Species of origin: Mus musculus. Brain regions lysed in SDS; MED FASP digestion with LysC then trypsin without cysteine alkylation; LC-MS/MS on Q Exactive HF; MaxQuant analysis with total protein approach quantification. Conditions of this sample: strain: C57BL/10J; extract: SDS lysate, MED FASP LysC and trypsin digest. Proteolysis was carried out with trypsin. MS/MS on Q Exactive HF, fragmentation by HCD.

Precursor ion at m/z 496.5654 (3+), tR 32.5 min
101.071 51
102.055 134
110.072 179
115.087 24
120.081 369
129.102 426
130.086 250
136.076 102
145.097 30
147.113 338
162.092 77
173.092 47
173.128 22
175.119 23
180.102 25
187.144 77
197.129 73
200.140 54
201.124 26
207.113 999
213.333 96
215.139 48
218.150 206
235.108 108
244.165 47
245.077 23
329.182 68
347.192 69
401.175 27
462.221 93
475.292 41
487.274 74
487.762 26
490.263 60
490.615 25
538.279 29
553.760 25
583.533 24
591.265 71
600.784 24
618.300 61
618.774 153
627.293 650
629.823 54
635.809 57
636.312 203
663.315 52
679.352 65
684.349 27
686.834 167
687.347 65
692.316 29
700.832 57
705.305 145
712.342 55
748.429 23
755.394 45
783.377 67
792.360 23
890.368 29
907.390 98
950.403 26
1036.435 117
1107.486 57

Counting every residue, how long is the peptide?
13 residues in total.

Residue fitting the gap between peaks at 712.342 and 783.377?
Gap of 71.035 observed, consistent with residue mass 71.037 for alanine (A).

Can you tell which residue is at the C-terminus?
The residue is lysine (K).

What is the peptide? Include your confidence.
* SFFRSSANEDEAK [confident]

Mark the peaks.
imm E = 102.055; imm F = 120.081; y1-H2O = 129.102; y1-NH3 = 130.086; y1 = 147.113; y2-H2O = 200.140; y2-NH3 = 201.124; a2 = 207.113; y2 = 218.150; b2 = 235.108; ED internal = 245.077; y3-H2O = 329.182; y3 = 347.192; y4 = 462.221; b4 = 538.279; y10(2+) = 553.760; y5 = 591.265; y11-NH3(2+) = 618.774; y11(2+) = 627.293; a6 = 684.349; y12-NH3(2+) = 692.316; y12(2+) = 700.832; y6 = 705.305; b6 = 712.342; b7 = 783.377; y9 = 950.403

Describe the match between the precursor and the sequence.
+3.7 ppm, based on a calculated m/z of 496.5636.

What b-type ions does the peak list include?
b2, b4, b6 and b7.

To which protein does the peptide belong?
Synapsin-2 (Syn2, Q64332), residues 557 to 569.

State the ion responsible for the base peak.
m/z 207.113, ion a2, the first 2 residues (SF), charge 1+, minus CO.